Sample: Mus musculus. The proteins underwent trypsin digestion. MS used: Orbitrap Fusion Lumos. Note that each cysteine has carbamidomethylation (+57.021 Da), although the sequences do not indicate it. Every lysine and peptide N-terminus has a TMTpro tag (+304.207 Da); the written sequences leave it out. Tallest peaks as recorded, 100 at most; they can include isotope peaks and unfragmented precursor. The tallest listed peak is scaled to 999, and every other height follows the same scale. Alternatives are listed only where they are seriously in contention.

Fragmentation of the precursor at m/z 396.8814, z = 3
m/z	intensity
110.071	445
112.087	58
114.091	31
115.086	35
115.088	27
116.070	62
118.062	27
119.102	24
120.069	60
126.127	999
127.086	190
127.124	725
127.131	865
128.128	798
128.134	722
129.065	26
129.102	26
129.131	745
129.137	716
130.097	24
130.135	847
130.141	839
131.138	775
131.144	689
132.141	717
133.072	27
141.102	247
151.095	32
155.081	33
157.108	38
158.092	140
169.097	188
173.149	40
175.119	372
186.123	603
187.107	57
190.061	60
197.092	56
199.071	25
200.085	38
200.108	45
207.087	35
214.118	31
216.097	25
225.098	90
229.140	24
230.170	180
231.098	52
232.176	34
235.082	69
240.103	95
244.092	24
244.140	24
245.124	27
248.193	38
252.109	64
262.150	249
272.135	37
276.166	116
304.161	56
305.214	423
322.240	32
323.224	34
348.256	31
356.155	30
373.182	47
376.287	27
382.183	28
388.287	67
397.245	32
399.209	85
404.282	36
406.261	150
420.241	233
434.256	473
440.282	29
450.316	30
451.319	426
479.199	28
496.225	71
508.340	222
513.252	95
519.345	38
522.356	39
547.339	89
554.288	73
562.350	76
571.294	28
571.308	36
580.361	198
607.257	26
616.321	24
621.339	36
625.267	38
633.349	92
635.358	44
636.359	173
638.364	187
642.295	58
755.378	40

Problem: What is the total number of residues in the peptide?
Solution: A total of 7 residues.

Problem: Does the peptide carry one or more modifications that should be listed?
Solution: None to report.

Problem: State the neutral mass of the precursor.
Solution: The value is 1187.622 Da, the product of (m/z − 1.00728) and 3.

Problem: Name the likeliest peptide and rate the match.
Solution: ELENHSR
Est. probability: 99%

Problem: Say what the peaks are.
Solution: 175.12 y1, 262.15 y2, 399.21 y3, 200.11 y3^2, 513.25 y4, 642.30 y5, 755.38 y6, 434.26 b1, 547.34 b2, 157.11 y1-18, 158.09 y1-17, 244.14 y2-18, 245.12 y2-17, 382.18 y3-17, 496.23 y4-17, 625.27 y5-17, 406.26 a1, 519.35 a2, 110.07 immonium H, 112.09 immonium R-17, 305.21 tag ion, 126.13 tag reporter, 127.12 tag reporter, 127.13 tag reporter, 128.13 tag reporter, 128.13 tag reporter, 129.13 tag reporter, 129.14 tag reporter, 130.14 tag reporter, 130.14 tag reporter, 131.14 tag reporter, 131.14 tag reporter, 132.14 tag reporter

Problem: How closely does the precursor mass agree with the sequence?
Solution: theoretical_mz=396.8813; error=+0.4 ppm.